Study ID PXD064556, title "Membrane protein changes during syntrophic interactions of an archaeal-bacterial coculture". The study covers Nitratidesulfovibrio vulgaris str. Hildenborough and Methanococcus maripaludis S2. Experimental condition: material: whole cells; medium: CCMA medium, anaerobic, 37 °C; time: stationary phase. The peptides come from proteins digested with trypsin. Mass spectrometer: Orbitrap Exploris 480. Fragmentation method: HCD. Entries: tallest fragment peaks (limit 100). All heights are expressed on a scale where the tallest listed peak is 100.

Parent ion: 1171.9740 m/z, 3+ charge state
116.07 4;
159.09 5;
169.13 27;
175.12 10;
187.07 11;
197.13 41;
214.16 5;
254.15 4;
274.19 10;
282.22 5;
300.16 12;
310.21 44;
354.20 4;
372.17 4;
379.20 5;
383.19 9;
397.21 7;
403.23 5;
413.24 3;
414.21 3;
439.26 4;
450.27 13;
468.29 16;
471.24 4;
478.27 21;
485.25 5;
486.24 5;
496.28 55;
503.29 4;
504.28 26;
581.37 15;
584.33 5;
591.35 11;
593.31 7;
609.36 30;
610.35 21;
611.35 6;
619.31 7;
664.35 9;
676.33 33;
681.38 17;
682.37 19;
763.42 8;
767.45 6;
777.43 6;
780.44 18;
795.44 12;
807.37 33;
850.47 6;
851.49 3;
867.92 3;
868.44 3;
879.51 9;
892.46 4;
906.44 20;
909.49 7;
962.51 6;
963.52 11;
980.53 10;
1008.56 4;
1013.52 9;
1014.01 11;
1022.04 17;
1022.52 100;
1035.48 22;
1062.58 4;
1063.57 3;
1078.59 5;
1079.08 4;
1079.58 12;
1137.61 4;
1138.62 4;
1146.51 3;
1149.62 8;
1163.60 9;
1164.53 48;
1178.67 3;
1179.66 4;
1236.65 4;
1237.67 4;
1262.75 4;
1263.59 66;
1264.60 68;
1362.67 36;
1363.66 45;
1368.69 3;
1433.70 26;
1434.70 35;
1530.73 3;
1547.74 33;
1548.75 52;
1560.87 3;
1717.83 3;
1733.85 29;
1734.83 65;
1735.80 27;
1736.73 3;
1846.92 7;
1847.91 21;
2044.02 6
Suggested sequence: VGAPIATDSLLTVSGAGTWGVGLQLADISFIENLK
Match confidence: weak, 60%
Runners-up: none found
Neutral mass: 3512.900 Da
Ions assigned: 159.09 is imm(W), 503.29 is y4, 610.35 is b7, 763.42 is y6, 850.47 is y7, 1022.04 is y19-H2O++, 1022.52 is y19-NH3++, 1078.59 is y9, 1138.62 is y22++, 1149.62 is y10, 1560.87 is y14
Probably mixed in: EGIPVIWNAVVEEVMGDTEVR (2+), giving 175.12 is y1, 187.07 is b2, 274.19 is y2, 300.16 is b3, 397.21 is b4, 403.23 is y3, 496.28 is b5, 504.28 is y4, 609.36 is b6, 619.31 is y5, 676.33 is y6, 795.44 is b7, 807.37 is y7, 906.44 is y8, 909.49 is b8, 980.53 is b9, 1035.48 is y9, 1164.53 is y10, 1178.67 is b11, 1263.59 is y11, 1362.67 is y12, 1433.70 is y13, 1547.74 is y14, 1846.92 is y16